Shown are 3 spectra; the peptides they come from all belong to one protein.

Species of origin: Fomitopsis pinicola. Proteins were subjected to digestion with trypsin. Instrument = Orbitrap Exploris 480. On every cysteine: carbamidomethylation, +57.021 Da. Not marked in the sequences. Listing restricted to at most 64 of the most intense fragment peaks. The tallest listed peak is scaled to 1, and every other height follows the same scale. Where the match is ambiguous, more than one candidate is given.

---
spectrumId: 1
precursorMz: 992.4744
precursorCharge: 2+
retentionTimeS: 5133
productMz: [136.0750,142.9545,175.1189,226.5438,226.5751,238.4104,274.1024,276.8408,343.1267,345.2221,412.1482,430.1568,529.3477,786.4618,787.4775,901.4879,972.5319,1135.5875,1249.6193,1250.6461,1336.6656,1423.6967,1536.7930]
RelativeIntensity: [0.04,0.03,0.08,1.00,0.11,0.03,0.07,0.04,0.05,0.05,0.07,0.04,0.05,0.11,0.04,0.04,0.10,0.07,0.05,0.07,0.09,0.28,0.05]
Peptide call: SDASSISSNYADWAALAVR (firm)
Assignments: 136.0750 (Imm-Y) | 175.1189 (y1) | 274.1024 (b3) | 343.1267 (b4-18) | 345.2221 (y3) | 430.1568 (b5-18) | 529.3477 (y5) | 786.4618 (y7) | 901.4879 (y8) | 972.5319 (y9) | 1135.5875 (y10) | 1249.6193 (y11) | 1336.6656 (y12) | 1423.6967 (y13) | 1536.7930 (y14)

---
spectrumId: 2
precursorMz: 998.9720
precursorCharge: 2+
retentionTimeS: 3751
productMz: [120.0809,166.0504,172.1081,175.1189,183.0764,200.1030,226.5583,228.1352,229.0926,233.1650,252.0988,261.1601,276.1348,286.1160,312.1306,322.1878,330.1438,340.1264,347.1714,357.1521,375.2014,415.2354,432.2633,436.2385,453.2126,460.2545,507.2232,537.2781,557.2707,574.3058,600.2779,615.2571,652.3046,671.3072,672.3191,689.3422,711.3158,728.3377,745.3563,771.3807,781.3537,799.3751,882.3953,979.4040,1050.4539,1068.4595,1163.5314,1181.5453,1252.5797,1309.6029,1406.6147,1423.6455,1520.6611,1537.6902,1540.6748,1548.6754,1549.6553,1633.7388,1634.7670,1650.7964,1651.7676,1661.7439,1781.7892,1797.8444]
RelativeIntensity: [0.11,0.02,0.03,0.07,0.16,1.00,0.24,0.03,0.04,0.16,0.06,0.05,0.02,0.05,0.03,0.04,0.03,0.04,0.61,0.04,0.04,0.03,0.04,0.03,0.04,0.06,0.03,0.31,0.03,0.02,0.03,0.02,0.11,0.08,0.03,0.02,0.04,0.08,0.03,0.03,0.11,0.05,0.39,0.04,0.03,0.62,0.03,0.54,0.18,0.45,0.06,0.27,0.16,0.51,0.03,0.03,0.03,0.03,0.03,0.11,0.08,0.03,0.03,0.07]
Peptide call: AQFINNGALADTEDTNFR (firm)
Assignments: 120.0809 (Imm-F) | 172.1081 (a2) | 175.1189 (y1) | 183.0764 (b2-17) | 200.1030 (b2) | 228.1352 (internal-IN) | 229.0926 (internal-NN) | 233.1650 (internal-FI-28) | 261.1601 (internal-FI) | 276.1348 (internal-QF) | 286.1160 (internal-NNG) | 322.1878 (y2) | 330.1438 (b3-17) | 347.1714 (b3) | 357.1521 (internal-NNGA) | 375.2014 (internal-FIN) | 432.2633 (a4) | 460.2545 (b4) | 537.2781 (y4) | 557.2707 (b5-17) | 652.3046 (y5) | 728.3377 (b7-17) | 745.3563 (b7) | 781.3537 (y6) | 799.3751 (b8-17) | 882.3953 (y7) | 979.4040 (y8-18) | 1050.4539 (y9-18) | 1068.4595 (y9) | 1163.5314 (y10-18) | 1181.5453 (y10) | 1252.5797 (y11) | 1309.6029 (y12) | 1406.6147 (y13-17) | 1423.6455 (y13) | 1520.6611 (y14-17) | 1537.6902 (y14) | 1633.7388 (y15-17) | 1797.8444 (y16)

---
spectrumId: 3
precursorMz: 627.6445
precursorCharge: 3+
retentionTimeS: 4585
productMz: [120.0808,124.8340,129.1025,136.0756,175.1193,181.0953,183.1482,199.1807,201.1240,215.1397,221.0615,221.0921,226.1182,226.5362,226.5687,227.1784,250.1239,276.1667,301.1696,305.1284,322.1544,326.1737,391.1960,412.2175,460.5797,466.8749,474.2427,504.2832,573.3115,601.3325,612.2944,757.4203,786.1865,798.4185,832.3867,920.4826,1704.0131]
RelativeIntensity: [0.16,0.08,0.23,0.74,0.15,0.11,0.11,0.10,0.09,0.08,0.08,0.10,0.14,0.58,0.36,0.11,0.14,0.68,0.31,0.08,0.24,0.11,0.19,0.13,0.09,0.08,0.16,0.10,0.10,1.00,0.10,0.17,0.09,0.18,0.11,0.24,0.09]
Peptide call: WYPTVNAEYGVPLDTR (firm)
Assignments: 136.0756 (Imm-Y) | 175.1193 (y1) | 201.1240 (internal-TV) | 221.0921 (internal-YG) | 276.1667 (y2) | 301.1696 (y5^2) | 322.1544 (a2) | 326.1737 (internal-PLD) | 391.1960 (y3) | 412.2175 (internal-PTVN) | 504.2832 (y4) | 601.3325 (y5) | 757.4203 (y7) | 920.4826 (y8)

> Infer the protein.
DUF1793-domain-containing protein (FOMPIDRAFT_1054860, S8EYX6, Fomitopsis schrenkii).

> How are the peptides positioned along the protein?
AQFINNGALADTEDTNFR (229-246), SDASSISSNYADWAALAVR (335-353), WYPTVNAEYGVPLDTR (606-621).

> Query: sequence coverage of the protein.
7%, that is 53 of 718 residues.